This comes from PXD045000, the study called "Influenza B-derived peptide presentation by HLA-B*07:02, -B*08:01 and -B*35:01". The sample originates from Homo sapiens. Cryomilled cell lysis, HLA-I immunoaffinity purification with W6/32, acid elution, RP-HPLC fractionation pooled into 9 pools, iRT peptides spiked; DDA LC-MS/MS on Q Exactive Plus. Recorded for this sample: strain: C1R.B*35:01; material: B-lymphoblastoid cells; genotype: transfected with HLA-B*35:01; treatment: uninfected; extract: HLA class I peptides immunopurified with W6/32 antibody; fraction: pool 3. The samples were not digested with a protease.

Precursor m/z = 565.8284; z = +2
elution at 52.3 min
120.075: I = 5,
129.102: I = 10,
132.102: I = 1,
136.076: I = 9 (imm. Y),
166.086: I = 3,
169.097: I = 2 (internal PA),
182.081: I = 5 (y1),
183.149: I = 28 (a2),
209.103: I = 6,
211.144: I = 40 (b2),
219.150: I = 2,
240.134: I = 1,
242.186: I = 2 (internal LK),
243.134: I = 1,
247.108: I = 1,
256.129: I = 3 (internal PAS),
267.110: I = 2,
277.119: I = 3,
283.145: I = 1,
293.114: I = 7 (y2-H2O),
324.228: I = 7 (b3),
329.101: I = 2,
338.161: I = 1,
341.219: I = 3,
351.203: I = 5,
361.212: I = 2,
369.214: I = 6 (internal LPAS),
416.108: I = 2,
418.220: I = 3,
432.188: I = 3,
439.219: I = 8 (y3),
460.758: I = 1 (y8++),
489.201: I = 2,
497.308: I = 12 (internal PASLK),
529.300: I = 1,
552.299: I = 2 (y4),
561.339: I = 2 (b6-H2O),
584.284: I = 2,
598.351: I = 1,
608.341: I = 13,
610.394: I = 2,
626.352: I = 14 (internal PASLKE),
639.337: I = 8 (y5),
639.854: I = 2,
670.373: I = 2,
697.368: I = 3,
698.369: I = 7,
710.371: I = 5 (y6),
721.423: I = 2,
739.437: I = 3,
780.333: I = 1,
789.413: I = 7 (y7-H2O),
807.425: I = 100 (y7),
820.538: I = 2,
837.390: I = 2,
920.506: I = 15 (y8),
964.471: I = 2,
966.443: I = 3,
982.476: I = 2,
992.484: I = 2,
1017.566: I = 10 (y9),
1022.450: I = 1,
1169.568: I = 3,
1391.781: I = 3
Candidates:
* LPLPASLKEY (0.99)
PTMs: none
Bonds covered: 8 of 9
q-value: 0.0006
Neutral mass: 1129.642 Da
Residues the ladder does not order: K8-E9